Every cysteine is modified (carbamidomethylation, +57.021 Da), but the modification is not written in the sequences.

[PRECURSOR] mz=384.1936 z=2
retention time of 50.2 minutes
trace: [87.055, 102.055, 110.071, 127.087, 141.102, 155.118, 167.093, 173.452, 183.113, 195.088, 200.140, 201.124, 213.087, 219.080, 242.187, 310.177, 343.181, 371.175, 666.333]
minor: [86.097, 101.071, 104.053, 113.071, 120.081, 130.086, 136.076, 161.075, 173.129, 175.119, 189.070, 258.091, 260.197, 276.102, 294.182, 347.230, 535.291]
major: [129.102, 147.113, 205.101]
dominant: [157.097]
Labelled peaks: 147.113 -> y1 +K, 260.197 -> y2 +L, 347.230 -> y3 +S, 535.291 -> y5 +GM, 666.333 -> y6 +M, 129.102 -> y1-H2O, 130.086 -> y1-NH3, 242.187 -> y2-H2O, 205.101 -> a2, 258.091 -> internal GMS-H2O, 276.102 -> internal GMS, 86.097 -> L/I immonium, 104.053 -> M immonium
First choice: TMGMSLK
Conf.: 99%
PTMs: none | Molecular formula: C31H58N8O10S2 | Theoretical neutral mass: 766.3717 Da | Protein's organism: Fusobacterium nucleatum | Order not fixed by the main ion series: G3-M4

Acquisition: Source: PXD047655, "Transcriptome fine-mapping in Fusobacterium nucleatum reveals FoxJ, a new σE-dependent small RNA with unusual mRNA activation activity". The sample originates from Fusobacterium nucleatum subsp. nucleatum ATCC 23726. Experimental condition: strain: ATCC 23726; material: cells; genome: NZ_CP028109.1. Protease for the digest: trypsin. Instrument = Orbitrap Fusion; fragmentation = HCD.